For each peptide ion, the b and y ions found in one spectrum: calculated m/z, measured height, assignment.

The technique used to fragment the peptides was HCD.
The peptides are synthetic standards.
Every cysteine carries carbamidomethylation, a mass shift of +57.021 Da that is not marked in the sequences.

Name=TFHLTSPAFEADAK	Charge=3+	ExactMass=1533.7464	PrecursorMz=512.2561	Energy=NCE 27
|mz|norm. int.|Annotation|
|:-:|:-:|:-:|
|147.113|6|y1|
|218.150|39|y2|
|249.123|9|b2|
|333.177|9|y3|
|340.666|27|y6²⁺|
|344.177|3|b6²⁺|
|386.182|14|b3|
|392.703|31|b7²⁺|
|404.214|38|y4|
|424.711|48|y8²⁺|
|428.222|9|b8²⁺|
|468.227|2|y9²⁺|
|499.266|13|b4|
|501.756|3|b9²⁺|
|533.257|55|y5|
|566.277|1|b10²⁺|
|600.314|10|b5|
|643.822|2|y12²⁺|
|680.325|100|y6|
|687.346|43|b6|
|751.362|28|y7|
|848.415|8|y8|
|855.436|28|b8|
|1002.504|3|b9|
$$$$

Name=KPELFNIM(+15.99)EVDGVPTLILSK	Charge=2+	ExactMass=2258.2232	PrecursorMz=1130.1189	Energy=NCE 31
|mz|norm. int.|Annotation|
|:-:|:-:|:-:|
|147.113|12|y1|
|226.155|15|b2|
|234.145|39|y2|
|347.229|51|y3|
|355.198|9|b3|
|460.313|31|y4|
|468.282|19|b4|
|573.397|11|y5|
|609.315|4|b10²⁺|
|615.350|26|b5|
|666.829|5|b11²⁺|
|695.340|10|b12²⁺|
|729.393|11|b6|
|744.874|12|b13²⁺|
|771.497|100|y7|
|842.477|35|b7|
|927.587|25|y9|
|989.512|5|b8|
|1042.614|15|y10|
|1118.555|9|b9|
|1141.683|9|y11|
|1217.623|8|b10|
|1270.725|10|y12|
|1332.650|16|b11|
|1389.672|11|b12|
|1417.761|10|y13|
|1488.740|69|b13|
|1530.845|5|y14|
|1913.009|4|b17|
$$$$

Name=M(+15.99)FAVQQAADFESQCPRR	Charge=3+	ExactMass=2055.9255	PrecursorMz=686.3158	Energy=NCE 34
|mz|norm. int.|Annotation|
|:-:|:-:|:-:|
|175.119|24|y1|
|295.111|60|b2|
|366.148|80|b3|
|402.201|13|y6²⁺|
|428.273|4|y3|
|465.217|6|b4|
|466.722|4|y7²⁺|
|540.256|100|y8²⁺|
|588.303|3|y4|
|597.770|14|y9²⁺|
|633.288|20|y10²⁺|
|668.807|43|y11²⁺|
|732.836|40|y12²⁺|
|796.865|80|y13²⁺|
|803.394|9|y6|
|846.400|94|y14²⁺|
|881.918|89|y15²⁺|
|932.437|4|y7|
|955.452|16|y16²⁺|
|1079.505|13|y8|
|1194.532|3|y9|
|1336.606|3|y11|
$$$$

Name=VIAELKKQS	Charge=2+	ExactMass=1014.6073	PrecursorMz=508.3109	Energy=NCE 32
|mz|norm. int.|Annotation|
|:-:|:-:|:-:|
|213.160|50|b2|
|234.108|5|y2|
|284.197|9|b3|
|302.195|3|y5²⁺|
|362.203|26|y3|
|402.235|31|y7²⁺|
|413.239|5|b4|
|458.777|33|y8²⁺|
|490.298|13|y4|
|526.324|3|b5|
|603.382|19|y5|
|732.425|14|y6|
|803.462|100|y7|
|916.546|7|y8|
$$$$